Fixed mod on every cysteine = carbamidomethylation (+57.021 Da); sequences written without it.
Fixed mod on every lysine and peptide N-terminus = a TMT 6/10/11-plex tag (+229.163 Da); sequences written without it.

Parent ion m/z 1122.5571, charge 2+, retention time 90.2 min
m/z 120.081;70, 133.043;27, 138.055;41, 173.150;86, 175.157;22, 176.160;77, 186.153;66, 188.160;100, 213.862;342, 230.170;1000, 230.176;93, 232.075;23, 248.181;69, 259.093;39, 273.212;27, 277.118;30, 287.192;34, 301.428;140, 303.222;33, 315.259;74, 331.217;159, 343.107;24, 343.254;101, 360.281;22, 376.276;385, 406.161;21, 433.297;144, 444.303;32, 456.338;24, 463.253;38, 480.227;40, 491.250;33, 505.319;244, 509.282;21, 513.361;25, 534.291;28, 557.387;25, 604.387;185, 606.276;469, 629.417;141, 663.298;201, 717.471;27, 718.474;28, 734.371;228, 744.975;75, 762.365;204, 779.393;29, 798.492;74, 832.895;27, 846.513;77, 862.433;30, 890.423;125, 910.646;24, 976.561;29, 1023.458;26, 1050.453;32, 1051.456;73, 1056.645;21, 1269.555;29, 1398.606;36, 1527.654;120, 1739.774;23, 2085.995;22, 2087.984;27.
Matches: unassigned

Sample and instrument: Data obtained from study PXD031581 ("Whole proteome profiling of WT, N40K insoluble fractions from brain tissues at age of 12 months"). The sample derives from Mus musculus. Conditions of this sample: run type: fraction series; material: hippocampus; time: 12 months of age; extract: RIPA-insoluble fraction (8 M urea, 2% SDS); tmt mix: wild type and N40K transgenic; fraction: 36. Proteins were cut into peptides with trypsin. Which instrument and fragmentation? Q Exactive HF and HCD.